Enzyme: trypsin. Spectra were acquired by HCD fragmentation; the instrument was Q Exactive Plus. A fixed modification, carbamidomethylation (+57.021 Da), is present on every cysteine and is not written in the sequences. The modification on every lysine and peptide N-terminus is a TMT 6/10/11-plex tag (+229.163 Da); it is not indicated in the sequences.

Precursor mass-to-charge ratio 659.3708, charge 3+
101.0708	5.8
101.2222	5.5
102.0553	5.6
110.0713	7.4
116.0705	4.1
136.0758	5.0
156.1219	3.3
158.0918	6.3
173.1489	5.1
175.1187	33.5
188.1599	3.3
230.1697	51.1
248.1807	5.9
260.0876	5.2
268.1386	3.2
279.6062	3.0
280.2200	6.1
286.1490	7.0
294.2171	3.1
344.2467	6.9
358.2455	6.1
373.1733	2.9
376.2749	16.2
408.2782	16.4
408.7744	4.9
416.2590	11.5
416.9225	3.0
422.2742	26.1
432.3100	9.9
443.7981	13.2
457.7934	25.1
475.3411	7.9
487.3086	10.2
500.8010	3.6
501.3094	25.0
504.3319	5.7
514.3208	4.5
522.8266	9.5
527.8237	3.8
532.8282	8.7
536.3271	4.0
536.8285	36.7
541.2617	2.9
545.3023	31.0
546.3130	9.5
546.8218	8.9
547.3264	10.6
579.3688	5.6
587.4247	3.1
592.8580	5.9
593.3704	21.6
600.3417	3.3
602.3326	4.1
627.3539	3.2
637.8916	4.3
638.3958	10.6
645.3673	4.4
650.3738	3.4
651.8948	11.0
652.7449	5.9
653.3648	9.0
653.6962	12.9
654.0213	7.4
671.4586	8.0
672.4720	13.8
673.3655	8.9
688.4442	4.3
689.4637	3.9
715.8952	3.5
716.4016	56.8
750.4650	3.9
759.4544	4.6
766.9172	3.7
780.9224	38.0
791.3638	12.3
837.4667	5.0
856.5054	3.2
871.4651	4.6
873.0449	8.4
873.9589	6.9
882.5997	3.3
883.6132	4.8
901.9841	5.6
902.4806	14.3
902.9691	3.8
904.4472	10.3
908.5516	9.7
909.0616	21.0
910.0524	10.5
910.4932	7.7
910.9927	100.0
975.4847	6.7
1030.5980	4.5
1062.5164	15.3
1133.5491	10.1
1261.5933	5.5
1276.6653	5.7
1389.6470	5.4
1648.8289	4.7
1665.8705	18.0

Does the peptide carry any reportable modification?
None.

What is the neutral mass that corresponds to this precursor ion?
1975.091 Da = 3 × (m/z − 1.00728).

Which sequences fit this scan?
KQQASAIMDEIQR [firm, 99%]

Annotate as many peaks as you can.
immonium Q	101.0708
immonium E	102.0553
y1-NH3	158.0918
y1	175.1187
tag ion	230.1697
y2-NH3	286.1490
b1²⁺	294.2171
b2²⁺	358.2455
y3	416.2590
b3²⁺	422.2742
b4²⁺	457.7934
b5²⁺	501.3094
b6-H2O²⁺	527.8237
b6²⁺	536.8285
y4	545.3023
b1	587.4247
b7²⁺	593.3704
b8-NH3²⁺	650.3738
prec-H2O³⁺	653.3648
prec-NH3³⁺	653.6962
b9²⁺	716.4016
b10²⁺	780.9224
y6	791.3638
b11²⁺	837.4667
y7	904.4472
y8	975.4847
y9	1062.5164
y10	1133.5491

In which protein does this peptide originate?
Myozenin 2 (MYOZ2, A0A1L1RJB3), residues 12 to 24.

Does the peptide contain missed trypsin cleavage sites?
Missed cleavage count: 1; located after K1.